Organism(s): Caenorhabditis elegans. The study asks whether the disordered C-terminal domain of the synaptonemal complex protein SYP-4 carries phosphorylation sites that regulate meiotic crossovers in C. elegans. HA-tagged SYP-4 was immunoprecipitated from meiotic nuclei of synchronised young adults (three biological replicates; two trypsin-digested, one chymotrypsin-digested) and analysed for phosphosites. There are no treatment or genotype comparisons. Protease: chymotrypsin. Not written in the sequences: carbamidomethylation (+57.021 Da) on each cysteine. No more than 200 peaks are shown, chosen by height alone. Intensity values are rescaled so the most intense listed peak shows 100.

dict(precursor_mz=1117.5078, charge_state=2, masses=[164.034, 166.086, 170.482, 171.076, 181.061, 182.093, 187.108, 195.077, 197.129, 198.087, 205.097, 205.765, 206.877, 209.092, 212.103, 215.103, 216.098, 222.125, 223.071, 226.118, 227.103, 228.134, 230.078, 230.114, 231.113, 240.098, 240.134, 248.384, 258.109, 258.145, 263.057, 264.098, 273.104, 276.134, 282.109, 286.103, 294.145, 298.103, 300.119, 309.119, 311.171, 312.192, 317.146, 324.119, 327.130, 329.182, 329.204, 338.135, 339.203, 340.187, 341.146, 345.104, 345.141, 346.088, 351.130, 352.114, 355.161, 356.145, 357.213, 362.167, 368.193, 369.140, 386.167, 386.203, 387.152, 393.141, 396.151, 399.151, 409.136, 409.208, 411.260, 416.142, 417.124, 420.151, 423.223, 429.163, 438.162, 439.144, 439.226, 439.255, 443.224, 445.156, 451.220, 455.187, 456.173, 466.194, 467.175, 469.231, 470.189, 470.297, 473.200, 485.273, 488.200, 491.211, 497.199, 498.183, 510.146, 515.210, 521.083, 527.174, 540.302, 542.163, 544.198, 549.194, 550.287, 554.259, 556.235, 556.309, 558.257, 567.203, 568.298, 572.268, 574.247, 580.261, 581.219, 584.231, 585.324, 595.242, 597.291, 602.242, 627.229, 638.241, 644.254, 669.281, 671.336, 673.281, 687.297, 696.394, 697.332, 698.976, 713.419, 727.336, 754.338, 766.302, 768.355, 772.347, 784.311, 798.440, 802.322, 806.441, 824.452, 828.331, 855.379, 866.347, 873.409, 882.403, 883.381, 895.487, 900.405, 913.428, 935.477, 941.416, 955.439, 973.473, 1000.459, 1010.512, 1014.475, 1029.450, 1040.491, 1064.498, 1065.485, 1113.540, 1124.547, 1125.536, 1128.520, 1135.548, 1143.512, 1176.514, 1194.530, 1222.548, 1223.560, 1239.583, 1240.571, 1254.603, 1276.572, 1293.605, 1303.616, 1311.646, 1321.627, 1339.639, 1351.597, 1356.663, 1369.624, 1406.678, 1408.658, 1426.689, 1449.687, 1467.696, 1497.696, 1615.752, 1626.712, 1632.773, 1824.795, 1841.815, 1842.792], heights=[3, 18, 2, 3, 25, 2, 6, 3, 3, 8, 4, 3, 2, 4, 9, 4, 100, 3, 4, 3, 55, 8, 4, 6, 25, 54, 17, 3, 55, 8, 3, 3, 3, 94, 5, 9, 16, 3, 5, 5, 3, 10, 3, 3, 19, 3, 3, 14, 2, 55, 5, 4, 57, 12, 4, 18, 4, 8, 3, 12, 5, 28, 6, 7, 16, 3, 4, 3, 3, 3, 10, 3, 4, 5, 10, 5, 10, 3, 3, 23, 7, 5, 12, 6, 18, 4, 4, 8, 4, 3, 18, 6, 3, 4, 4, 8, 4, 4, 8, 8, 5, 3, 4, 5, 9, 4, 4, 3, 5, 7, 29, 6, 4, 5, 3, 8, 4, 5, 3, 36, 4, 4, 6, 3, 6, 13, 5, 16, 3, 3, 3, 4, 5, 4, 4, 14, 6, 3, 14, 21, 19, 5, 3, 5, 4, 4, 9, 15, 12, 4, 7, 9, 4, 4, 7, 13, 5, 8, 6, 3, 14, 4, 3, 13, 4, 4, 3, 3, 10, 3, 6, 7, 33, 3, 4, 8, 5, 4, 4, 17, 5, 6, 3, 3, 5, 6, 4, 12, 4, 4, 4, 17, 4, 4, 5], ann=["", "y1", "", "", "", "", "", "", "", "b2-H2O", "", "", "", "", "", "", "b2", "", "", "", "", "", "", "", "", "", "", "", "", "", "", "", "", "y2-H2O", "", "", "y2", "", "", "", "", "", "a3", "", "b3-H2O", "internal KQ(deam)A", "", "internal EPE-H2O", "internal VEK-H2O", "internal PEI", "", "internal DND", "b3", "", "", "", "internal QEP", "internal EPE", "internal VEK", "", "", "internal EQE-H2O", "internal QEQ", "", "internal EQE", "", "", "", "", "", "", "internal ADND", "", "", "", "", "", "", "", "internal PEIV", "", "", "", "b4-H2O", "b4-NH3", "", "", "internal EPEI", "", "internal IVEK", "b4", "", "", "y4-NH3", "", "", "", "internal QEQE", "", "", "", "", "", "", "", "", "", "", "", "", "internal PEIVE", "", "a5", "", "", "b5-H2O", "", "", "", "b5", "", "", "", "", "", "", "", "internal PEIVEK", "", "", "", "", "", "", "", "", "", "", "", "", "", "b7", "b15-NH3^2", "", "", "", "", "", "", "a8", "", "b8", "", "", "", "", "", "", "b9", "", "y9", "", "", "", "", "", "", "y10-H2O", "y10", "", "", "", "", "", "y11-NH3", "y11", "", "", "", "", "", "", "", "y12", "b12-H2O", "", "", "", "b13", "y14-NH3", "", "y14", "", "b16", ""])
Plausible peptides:
  SQEQEPEIVEKQ(deam)ADNDVQF, 0.55
  SQEQEPEIVEKQADN(deam)DVQF, 0.40
These differ only in where the modification sits.
Source protein: Synaptonemal complex protein 4 (syp-4, Q9N5K3)